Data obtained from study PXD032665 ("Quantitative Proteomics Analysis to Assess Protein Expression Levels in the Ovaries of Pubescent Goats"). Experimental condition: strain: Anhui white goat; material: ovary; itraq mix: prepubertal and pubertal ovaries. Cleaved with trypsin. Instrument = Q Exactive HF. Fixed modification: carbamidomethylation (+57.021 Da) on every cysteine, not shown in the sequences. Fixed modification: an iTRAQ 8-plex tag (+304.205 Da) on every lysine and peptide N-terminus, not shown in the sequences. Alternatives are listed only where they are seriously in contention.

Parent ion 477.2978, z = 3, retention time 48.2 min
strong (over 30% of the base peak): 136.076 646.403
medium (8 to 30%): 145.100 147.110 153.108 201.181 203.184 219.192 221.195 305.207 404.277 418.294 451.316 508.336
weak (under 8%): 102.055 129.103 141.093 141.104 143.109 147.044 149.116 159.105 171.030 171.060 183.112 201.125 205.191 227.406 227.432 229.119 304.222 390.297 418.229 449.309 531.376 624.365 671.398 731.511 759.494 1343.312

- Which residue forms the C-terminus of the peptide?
  That is lysine (K).

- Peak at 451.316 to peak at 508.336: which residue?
  The gap comes to 57.020. The residue that fits is glycine (G), residue mass 57.021.

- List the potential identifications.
  ILDLYGK
ID confidence: very strong, 99%

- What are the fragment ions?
  imm(Y) 136.076
b3 646.403
b1 418.294
y2 508.336
y1 451.316
y3 671.398
b2 531.376
a1 390.297
b4 759.494

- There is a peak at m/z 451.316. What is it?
  Peak m/z 451.316 -> y1: the last residue (K), charge 1+.